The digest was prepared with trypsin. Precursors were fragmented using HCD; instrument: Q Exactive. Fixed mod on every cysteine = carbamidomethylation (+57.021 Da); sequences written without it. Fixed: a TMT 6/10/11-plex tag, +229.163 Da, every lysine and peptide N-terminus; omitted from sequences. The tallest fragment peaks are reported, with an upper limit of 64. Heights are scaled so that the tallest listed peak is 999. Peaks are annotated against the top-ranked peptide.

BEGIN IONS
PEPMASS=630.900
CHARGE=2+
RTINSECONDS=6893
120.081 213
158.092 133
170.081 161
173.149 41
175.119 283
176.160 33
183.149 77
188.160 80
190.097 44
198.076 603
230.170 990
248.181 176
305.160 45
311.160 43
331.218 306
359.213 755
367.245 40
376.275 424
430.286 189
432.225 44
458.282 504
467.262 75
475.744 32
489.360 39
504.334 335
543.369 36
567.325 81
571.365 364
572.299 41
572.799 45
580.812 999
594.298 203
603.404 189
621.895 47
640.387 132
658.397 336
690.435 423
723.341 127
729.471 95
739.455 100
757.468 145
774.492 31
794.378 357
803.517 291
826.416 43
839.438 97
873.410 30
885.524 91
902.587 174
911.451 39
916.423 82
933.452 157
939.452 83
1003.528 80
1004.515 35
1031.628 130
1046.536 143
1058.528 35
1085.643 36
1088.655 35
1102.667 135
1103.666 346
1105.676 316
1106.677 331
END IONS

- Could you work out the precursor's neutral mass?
  By the relation M = (m/z − 1.00728) × 2, M is 1259.785 Da.

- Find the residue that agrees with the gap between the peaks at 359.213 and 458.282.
  Observed difference: 99.069. Matching residue: valine (V). Residue mass: 99.068.

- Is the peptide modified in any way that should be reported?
  Modifications to report: none.

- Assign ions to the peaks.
    376.275 y1 +K
  504.334 y2 +Q
  603.404 y3 +V
  690.435 y4 +S
  803.517 y5 +L
  902.587 y6 +V
  359.213 b1 +E
  458.282 b2 +V
  571.365 b3 +L
  658.397 b4 +S
  757.468 b5 +V
  885.524 b6 +Q
  640.387 b4-H2O
  739.455 b5-H2O
  331.218 a1
  430.286 a2
  543.369 a3
  729.471 a5
  621.895 precursor-H2O²⁺
  230.170 cleaved tag

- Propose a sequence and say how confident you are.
  EVLSVQK
P(correct): 0.99
Could also be: none close

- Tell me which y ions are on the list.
  y1, y2, y3, y4, y5 and y6.

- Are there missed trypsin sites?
  Missed sites: 0.